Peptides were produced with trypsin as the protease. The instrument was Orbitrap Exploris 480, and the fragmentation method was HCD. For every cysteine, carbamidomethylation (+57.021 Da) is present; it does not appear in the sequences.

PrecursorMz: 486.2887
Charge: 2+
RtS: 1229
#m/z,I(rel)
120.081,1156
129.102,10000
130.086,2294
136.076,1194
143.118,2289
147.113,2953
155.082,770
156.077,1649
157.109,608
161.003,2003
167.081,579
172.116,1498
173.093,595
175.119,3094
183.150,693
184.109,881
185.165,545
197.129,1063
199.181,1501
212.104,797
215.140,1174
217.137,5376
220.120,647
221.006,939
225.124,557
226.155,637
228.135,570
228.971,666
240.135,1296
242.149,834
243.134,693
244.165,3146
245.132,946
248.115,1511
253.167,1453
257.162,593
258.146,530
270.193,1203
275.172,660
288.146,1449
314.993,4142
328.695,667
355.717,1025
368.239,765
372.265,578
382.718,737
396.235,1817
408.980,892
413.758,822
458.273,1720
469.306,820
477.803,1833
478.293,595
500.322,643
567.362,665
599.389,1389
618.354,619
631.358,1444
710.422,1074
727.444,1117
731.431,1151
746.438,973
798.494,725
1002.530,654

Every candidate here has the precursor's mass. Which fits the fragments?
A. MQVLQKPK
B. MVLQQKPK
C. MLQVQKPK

Selected: C, MLQVQKPK. The counts of b and y ions that match are 4 for A, 4 for B and 7 for C.

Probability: 99%
Peaks accounted for: {"y1-H2O": 129.102, "y1-NH3": 130.086, "y1": 147.113, "a2": 217.137, "y2-H2O": 226.155, "y4-NH3++": 242.149, "y2": 244.165, "b2": 245.132, "y6-NH3++": 355.717, "y3": 372.265, "y4": 500.322, "y5": 599.389, "y6-NH3": 710.422, "y6": 727.444}